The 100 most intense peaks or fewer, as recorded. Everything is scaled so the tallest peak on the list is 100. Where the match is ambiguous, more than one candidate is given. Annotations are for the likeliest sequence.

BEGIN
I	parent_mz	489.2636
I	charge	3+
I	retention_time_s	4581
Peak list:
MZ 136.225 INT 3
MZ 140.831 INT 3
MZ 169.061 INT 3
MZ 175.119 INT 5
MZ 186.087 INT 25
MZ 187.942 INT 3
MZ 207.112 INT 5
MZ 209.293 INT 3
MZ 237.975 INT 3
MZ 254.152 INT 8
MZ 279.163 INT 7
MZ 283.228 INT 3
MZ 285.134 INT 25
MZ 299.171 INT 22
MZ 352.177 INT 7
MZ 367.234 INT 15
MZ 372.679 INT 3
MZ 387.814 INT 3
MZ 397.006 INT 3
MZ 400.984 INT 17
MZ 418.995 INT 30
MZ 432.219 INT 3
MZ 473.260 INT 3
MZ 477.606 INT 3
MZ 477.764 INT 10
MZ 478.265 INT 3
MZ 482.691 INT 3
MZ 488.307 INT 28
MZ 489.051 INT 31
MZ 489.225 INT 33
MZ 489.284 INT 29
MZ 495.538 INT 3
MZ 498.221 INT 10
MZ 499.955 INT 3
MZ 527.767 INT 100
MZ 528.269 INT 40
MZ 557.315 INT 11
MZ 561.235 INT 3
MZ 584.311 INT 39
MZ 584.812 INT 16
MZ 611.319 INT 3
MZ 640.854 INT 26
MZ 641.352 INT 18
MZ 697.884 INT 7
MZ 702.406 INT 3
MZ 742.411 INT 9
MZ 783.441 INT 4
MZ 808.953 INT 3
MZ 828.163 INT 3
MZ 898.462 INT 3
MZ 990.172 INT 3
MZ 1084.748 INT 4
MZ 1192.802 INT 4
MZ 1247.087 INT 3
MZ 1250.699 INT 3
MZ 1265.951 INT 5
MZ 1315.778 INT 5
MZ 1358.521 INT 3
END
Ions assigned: 169.061 b2-17, 175.119 y1, 186.087 b2, 279.163 y4^2, 299.171 b3, 498.221 int PK[Succinyl]GD, 527.767 y8^2, 528.269 y8^2 13C, 557.315 y4, 584.311 y9^2, 584.812 y9^2 13C, 640.854 y10^2, 641.352 y10^2 13C
Proposed peptide: ANLLPK[Succinyl]GDPERR, 99%
Modifications: succinylation on K6; Monoisotopic mass: 1464.7685 Da; Matched intensity: 48%; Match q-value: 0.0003; From protein: Rotenone-insensitive NADH-ubiquinone oxidoreductase, mitochondrial (NDI1, P32340); Residues: 215-226; Taxon: Saccharomyces cerevisiae

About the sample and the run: Material from Saccharomyces cerevisiae was analysed. Sample details: material: mitochondria (mitoplasts); genotype: wild type; extract: anti-succinyllysine enrichment. Digestion protease: trypsin. Acquisition: HCD on LTQ Orbitrap Elite.